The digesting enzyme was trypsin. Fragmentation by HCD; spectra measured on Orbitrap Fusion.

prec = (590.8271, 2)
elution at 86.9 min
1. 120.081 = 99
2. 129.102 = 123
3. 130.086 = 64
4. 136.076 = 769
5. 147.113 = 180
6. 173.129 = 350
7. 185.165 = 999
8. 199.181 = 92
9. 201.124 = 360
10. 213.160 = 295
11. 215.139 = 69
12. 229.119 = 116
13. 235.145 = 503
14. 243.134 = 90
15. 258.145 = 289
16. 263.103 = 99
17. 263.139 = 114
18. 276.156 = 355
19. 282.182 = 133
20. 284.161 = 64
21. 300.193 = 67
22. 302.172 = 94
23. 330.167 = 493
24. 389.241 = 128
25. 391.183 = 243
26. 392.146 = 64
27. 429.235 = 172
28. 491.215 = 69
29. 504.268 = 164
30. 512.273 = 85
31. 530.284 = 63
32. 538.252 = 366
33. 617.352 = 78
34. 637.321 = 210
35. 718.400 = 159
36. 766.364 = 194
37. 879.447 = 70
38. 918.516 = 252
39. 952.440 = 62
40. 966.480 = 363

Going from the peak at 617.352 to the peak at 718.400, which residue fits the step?
Observed 101.048, residue mass 101.048, matched to threonine (T).

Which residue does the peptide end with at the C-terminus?
Lysine [K].

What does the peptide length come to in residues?
Number of residues: 10.

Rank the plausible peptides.
VYSLTIDLEK, firm, 99%

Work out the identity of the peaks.
mz,ion
129.102,y1-18
130.086,y1-17
136.076,Imm-Y
147.113,y1
235.145,a2
258.145,y2-18
263.139,b2
276.156,y2
284.161,int. SLT-18
302.172,int. SLT
330.167,int. TID
389.241,y3
504.268,y4
617.352,y5
718.400,y6
918.516,y8
Further peaks fit a co-eluting peptide: IVSIEVFDEK, charge 2, m/z 589.82; its peaks: b2 213.160, b3 300.193, y3 391.183, y4 538.252, y5 637.321, y6 766.364, y7 879.447, y8 966.480